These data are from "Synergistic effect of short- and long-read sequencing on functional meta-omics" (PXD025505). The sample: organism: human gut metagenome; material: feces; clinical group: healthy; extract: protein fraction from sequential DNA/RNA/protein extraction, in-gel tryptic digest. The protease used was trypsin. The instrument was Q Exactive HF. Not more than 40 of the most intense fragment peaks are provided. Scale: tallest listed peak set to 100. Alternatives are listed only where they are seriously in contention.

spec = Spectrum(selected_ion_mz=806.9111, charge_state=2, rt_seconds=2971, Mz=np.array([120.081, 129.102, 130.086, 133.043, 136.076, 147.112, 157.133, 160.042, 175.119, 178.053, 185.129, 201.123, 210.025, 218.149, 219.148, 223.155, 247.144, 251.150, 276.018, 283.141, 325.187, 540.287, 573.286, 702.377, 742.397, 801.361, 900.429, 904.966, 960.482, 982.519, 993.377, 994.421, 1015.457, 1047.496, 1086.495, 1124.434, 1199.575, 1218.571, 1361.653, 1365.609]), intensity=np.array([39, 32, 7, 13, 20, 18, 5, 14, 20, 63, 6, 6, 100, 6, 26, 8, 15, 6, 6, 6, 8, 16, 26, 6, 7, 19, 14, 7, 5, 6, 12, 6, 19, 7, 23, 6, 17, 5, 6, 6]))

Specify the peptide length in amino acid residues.
16 residues.

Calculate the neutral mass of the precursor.
1611.808 Da, where the mass equals 2 times (m/z − 1.00728).

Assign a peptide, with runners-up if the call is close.
LAASAIADVC[Carbamidomethyl]TPGNPR
Confidence: very strong
Alternatives: none in contention

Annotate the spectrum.
175.119  y1
540.287  y5
801.361  y7
900.429  y8
1015.457  y9
1086.495  y10
1199.575  y11
185.129  b2
325.187  b4-H2O
157.133  a2
133.043  immonium C(cam)

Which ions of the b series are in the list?
b2.